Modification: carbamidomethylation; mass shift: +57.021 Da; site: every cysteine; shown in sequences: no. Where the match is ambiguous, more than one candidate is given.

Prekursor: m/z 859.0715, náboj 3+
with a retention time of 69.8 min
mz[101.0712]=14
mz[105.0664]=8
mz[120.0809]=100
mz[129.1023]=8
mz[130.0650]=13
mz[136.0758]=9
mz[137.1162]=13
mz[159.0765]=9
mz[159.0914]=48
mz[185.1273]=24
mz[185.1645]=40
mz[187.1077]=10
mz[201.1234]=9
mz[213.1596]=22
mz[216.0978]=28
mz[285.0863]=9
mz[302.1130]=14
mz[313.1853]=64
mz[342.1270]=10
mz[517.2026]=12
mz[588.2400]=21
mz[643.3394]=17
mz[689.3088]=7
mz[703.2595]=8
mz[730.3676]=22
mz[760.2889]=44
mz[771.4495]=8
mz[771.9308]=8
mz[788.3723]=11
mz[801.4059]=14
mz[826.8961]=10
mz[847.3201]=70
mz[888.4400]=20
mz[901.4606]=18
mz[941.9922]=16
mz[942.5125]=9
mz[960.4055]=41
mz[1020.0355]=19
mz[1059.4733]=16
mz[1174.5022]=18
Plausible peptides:
1. LVSASTDNIVSQWDVLSGDCDQR(+10) 99%
Elemental formula: C100[13C]6H169N27[15N]4O41S | Calculated monoisotopic mass: 2574.1896 Da | Explained intensity: 63% | Bonds covered: 12 of 22 | Organism: Homo sapiens | Neutral mass: 2574.193 Da | Residues whose order the peaks leave open: L1-V2, S3-N8, V10-W13, C20-D21
Peak labels: y1 at 185.1273, y2 at 313.1853, y4 at 588.2400, y5 at 703.2595, y6 at 760.2889, y7 at 847.3201, y8 at 960.4055, y9 at 1059.4733, y10 at 1174.5022, b2 at 213.1596, b8 at 788.3723, b9 at 901.4606, a2 at 185.1645, internal-SA at 159.0765, internal-VS at 187.1077, internal-LS at 201.1234, internal-SQ at 216.0978, internal-WD at 302.1130, internal-SQWD at 517.2026, Imm-Q at 101.0712, Imm-W at 159.0914

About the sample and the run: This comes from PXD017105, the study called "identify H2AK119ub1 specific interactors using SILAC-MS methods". The sample analysed here came from Homo sapiens. Experimental condition: strain: HEK293T; material: nuclear extract pull-down; extract: mononucleosome pull-down, in-gel digest; bait: H2AK119ub1 mononucleosome and unmodified H2A mononucleosome mixed. The proteins underwent trypsin digestion. Recorded with HCD fragmentation (instrument: Q Exactive).